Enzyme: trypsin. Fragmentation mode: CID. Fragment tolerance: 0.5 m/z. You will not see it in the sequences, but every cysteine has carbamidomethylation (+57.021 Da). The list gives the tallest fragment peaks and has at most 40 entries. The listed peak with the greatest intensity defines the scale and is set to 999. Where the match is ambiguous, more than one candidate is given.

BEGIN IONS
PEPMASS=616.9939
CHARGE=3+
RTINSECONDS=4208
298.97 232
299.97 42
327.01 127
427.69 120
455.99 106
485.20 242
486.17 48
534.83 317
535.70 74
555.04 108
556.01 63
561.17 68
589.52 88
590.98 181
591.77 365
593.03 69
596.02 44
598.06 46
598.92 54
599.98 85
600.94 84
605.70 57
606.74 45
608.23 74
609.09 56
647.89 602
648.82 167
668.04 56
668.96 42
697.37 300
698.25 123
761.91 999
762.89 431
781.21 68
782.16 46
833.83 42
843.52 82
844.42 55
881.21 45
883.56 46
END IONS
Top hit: YYEVILVDPFHNAIR
Estimated confidence: very strong
Mods: none | Formula: C88H129N21O23 | Mass error: +1.5 ppm | Bonds covered: 8 of 14 | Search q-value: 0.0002 | Order not fixed by the main ion series: P9-R15
Peak labels:
427.69	y7++
485.20	y8++
534.83	y9++
591.77	y10++
647.89	y11++
697.37	y12++
761.91	y13++
843.52	y14++
327.01	b2
455.99	b3
555.04	b4
668.04	b5
298.97	a2